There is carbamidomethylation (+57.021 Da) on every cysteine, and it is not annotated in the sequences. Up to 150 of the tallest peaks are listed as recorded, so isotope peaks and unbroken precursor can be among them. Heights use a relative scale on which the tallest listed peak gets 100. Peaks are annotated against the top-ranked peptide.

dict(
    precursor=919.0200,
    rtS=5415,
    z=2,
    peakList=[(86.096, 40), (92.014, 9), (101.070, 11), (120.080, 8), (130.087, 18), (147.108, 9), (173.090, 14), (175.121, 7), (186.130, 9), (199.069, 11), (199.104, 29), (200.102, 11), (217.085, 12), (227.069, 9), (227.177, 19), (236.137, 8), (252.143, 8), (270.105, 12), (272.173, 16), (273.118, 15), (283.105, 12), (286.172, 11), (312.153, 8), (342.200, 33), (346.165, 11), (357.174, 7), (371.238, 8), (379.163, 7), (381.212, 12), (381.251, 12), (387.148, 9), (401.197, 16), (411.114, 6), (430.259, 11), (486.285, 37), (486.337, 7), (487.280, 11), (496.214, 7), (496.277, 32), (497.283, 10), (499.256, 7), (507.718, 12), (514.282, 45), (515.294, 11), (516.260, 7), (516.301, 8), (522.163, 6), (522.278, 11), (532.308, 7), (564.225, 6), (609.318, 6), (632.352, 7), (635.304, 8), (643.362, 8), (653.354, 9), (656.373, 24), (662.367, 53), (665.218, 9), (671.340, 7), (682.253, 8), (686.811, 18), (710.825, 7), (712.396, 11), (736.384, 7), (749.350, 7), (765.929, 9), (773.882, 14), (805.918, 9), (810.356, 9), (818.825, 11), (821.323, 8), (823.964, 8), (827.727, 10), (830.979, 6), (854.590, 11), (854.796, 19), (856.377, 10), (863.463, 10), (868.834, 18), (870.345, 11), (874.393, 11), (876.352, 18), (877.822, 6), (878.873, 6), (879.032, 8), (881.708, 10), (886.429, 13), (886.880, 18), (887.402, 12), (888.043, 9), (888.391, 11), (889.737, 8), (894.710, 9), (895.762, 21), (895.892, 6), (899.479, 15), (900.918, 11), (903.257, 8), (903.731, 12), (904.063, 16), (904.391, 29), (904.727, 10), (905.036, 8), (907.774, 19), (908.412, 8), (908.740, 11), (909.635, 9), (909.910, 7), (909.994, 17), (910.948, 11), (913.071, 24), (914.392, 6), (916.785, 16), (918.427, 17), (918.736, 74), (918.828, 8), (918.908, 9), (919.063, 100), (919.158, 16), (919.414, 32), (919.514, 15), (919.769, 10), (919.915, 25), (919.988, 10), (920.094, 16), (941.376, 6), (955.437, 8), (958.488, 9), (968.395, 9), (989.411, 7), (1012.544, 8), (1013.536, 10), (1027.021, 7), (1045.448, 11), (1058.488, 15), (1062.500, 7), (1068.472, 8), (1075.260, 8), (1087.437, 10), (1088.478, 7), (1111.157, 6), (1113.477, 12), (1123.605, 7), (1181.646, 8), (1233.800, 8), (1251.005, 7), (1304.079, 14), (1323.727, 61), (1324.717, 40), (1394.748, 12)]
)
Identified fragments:
y1	175.121
y2	272.173
y3	371.238
y6	656.373
y10	1012.544
y13	1323.727
y13(2+)	662.367
y14	1394.748
y16(2+)	805.918
b2	227.177
b3	342.200
b5	514.282
b7	712.396
b12	1181.646
y13-18(2+)	653.354
b5-18	496.277
p-18(2+)	909.994
int. DVP	312.153
imm L/I	86.096
b5-18 isotope	497.283
Candidates:
  LLDTAPTLADAVGLDVPR | probable
PTMs: none
Calculated mass: 1835.9993 Da
Cleavages seen: 10 of 17
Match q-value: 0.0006
Protein: Sulfatase-like protein (aslA, I3R4Y0)
Position in protein: 318-335
Organism: Haloferax mediterranei
Residues whose order the peaks leave open: P6-T7, A9-V12, G13-D15

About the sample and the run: The specimen is from Haloferax mediterranei ATCC 33500. Sample conditions: strain: R-4 (ATCC 33500); material: membrane fraction (detergent micelles); genotype: wild type; treatment: anaerobic with 50 mM nitrate (denitrifying); time: 6 days anaerobic incubation; medium: 20% salt water with 0.5% yeast extract; extract: Triton X-100 solubilised membrane proteins; method: reversed-phase peptide LC, positive ESI QTOF, Auto MS/MS. The proteins had been digested by trypsin. The method of fragmentation was CID.